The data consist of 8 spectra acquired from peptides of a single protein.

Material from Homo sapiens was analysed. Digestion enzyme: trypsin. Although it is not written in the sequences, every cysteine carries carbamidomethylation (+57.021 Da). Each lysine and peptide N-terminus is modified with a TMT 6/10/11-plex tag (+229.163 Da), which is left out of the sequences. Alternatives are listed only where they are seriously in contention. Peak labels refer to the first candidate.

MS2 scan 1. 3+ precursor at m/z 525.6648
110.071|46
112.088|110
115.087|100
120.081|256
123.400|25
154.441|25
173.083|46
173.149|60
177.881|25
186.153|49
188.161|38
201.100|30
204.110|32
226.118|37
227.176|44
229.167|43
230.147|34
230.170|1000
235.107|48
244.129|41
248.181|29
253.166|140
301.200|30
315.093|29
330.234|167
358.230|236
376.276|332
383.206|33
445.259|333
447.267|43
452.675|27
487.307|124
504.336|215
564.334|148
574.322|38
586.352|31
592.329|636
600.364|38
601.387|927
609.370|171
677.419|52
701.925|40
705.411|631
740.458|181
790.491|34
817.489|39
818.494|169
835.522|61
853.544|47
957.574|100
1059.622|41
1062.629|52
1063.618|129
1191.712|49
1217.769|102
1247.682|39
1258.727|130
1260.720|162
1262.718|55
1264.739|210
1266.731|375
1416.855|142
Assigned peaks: y1+ = 376.28; y2+ = 504.34; y3+ = 601.39; y3++ = 301.20; y8+ = 1217.77; b1+ = 358.23; b2+ = 445.26; b3+ = 592.33; b4+ = 705.41; b5+ = 818.49; b8++ = 600.36; y2-NH3+ = 487.31; y4-NH3+ = 740.46; y5-NH3+ = 853.54; b3-H2O+ = 574.32; b6-NH3+ = 957.57; a1+ = 330.23; a3+ = 564.33; a4+ = 677.42; PQ internal = 226.12; II internal = 227.18; SF internal = 235.11; imm R-NH3 = 112.09; imm F = 120.08; cleaved tag = 230.17
Candidate: QSFIIRPQK (confidence 0.99)

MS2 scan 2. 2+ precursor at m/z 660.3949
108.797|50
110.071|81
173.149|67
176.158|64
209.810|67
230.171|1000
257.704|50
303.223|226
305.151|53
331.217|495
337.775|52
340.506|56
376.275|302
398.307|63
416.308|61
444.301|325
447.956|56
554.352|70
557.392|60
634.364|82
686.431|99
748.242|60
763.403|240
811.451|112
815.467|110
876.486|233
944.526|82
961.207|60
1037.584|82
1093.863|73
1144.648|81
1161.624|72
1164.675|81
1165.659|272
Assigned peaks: y1+ = 376.28; y3+ = 634.36; y4+ = 763.40; y5+ = 876.49; b1+ = 331.22; b2+ = 444.30; b3+ = 557.39; b4+ = 686.43; b5+ = 815.47; b6+ = 944.53; a1+ = 303.22; a2+ = 416.31; cleaved tag = 230.17
Candidate: TILEEEK (confidence 0.99)

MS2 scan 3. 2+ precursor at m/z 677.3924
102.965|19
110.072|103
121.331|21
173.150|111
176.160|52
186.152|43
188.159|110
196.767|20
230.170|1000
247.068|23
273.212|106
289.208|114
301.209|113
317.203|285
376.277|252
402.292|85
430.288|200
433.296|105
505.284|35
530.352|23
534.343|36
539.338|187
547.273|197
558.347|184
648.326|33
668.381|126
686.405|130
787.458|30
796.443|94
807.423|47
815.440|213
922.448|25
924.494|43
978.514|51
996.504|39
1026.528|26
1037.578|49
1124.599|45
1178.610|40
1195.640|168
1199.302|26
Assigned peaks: y1+ = 376.28; y2+ = 539.34; y3+ = 668.38; y4+ = 796.44; y5+ = 924.49; y6+ = 1037.58; b1+ = 317.20; b2+ = 430.29; b3+ = 558.35; b4+ = 686.41; b5+ = 815.44; b6+ = 978.51; a1+ = 289.21; a2+ = 402.29; a3+ = 530.35; a5+ = 787.46; cleaved tag = 230.17
Candidate: SLQQEYK (confidence 0.99)

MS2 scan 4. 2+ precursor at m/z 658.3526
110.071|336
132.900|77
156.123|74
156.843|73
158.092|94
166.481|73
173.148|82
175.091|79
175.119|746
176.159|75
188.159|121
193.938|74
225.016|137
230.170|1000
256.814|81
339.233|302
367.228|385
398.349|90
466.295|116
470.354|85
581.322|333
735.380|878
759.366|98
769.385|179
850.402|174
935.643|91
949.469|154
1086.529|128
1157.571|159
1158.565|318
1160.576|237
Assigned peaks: y1+ = 175.12; y7+ = 735.38; y8+ = 850.40; y9+ = 949.47; b1+ = 367.23; b2+ = 466.30; b3+ = 581.32; b5+ = 769.39; y1-NH3+ = 158.09; a1+ = 339.23; imm H = 110.07; cleaved tag = 230.17
Candidate: HVDMGVSSVR (confidence 0.99)

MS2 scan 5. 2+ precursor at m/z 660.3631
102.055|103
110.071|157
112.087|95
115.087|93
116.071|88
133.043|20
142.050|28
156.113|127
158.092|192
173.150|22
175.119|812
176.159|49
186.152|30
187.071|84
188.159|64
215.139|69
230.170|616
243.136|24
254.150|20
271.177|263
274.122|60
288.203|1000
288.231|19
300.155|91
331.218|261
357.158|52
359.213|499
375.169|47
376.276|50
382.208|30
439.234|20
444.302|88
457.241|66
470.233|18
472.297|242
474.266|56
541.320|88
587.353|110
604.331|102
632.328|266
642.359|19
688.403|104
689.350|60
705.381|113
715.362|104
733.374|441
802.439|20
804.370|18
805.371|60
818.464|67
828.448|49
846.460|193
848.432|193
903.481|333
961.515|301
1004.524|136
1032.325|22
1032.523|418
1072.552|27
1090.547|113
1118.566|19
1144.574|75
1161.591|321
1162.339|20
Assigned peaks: y1+ = 175.12; y2+ = 288.20; y4+ = 474.27; y5+ = 587.35; y6+ = 688.40; y7+ = 848.43; y8+ = 961.52; b1+ = 359.21; b2+ = 472.30; b3+ = 632.33; b4+ = 733.37; b5+ = 846.46; b6+ = 903.48; b7+ = 1032.52; y1-NH3+ = 158.09; y2-NH3+ = 271.18; y4-NH3+ = 457.24; b4-H2O+ = 715.36; b5-H2O+ = 828.45; a1+ = 331.22; a2+ = 444.30; a3+ = 604.33; a4+ = 705.38; a5+ = 818.46; a7+ = 1004.52; GE internal = 187.07; TL internal = 215.14; EL internal = 243.14; LC internal = 274.12; LGE internal = 300.16; LCT-H2O internal = 357.16; LCT internal = 375.17; imm E = 102.06; imm R-NH3 = 112.09; imm C(cam) = 133.04; cleaved tag = 230.17
Candidate: ELCTLGELR (confidence 0.99)

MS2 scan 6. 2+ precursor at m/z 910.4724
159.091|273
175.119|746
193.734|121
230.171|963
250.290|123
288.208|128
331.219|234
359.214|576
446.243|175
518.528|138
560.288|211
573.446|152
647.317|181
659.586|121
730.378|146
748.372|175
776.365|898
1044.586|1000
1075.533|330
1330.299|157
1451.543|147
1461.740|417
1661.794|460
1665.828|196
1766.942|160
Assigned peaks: y1+ = 175.12; y2+ = 288.21; y9+ = 1044.59; y13+ = 1461.74; b1+ = 359.21; b2+ = 446.24; b3+ = 560.29; b4+ = 647.32; b5+ = 776.37; a1+ = 331.22; a5+ = 748.37; imm W = 159.09; cleaved tag = 230.17
Candidate: ESNSEPTTWASIIR (confidence 0.99)

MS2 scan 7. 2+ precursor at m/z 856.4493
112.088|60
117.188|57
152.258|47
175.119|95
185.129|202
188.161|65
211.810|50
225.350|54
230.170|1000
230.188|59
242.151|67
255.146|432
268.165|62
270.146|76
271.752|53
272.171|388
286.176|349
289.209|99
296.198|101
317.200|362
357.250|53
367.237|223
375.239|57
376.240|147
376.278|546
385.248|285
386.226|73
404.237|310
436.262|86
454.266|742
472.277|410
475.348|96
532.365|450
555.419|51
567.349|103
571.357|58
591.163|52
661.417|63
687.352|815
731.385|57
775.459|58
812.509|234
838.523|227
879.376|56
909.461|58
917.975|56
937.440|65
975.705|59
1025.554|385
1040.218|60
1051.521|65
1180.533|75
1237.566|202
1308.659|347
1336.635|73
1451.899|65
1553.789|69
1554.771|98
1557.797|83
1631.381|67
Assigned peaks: y1+ = 376.28; y2+ = 475.35; y3+ = 532.37; y4+ = 661.42; y5+ = 775.46; y7+ = 1025.55; y10+ = 1308.66; b1+ = 317.20; b2+ = 404.24; b5+ = 687.35; b7+ = 937.44; b9+ = 1180.53; b10+ = 1237.57; b11+ = 1336.64; b2-H2O+ = 386.23; a1+ = 289.21; a2+ = 376.24; a7+ = 909.46; cleaved tag = 230.17
Candidate: SSPADSYNEGVK (confidence 0.99)

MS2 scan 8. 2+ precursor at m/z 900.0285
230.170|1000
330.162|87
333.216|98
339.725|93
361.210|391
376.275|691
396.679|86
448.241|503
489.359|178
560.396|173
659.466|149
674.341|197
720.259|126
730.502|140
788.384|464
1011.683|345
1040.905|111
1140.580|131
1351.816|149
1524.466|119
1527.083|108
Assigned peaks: y1+ = 376.28; y2+ = 489.36; y3+ = 560.40; y4+ = 659.47; y5+ = 730.50; y8+ = 1011.68; y11+ = 1351.82; b1+ = 361.21; b2+ = 448.24; b4+ = 674.34; b5+ = 788.38; b9+ = 1140.58; a1+ = 333.22; cleaved tag = 230.17
Candidate: MSPENPALAVAIK (confidence 0.99)

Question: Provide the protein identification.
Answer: Focal adhesion kinase 1 (PTK2, Q05397).

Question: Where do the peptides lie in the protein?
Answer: ESNSEPTTWASIIR (44-57), HVDMGVSSVR (99-108), QSFIIRPQK (356-364), MSPENPALAVAIK (442-454), ELCTLGELR (500-508), TILEEEK (678-684), SSPADSYNEGVK (892-903), SLQQEYK (1011-1017).

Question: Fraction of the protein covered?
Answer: Coverage by residue: 81 of 1052 (8%).